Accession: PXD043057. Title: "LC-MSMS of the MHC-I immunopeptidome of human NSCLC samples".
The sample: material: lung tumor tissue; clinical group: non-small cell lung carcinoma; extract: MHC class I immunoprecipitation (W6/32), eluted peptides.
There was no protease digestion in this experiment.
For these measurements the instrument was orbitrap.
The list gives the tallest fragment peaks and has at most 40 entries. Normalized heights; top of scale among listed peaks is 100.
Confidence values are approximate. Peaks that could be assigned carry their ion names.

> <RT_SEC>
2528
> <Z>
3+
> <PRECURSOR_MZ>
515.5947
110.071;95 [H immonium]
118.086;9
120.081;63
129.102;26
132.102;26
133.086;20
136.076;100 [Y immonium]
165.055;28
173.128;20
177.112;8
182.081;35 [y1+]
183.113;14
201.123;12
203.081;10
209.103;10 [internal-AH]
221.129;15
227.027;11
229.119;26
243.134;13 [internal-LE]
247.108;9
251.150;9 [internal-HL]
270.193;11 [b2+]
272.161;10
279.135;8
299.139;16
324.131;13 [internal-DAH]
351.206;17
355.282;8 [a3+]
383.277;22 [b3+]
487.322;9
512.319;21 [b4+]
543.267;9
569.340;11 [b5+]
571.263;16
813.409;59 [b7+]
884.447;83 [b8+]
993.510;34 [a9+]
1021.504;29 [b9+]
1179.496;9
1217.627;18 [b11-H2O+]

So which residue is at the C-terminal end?
Y, tyrosine.

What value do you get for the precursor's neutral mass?
Mass (neutral) 1543.762 Da, computed as (m/z − 1.00728) × 3.

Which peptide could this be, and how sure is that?
RLLEGEDAHLTQY, probability 0.99

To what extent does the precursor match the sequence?
Taking 515.5950 as the calculated m/z, the error equals -0.5 ppm.

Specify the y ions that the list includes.
y1.

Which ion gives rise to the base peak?
The peak at m/z 136.076 is assigned to Y immonium, which represents the immonium ion of tyrosine.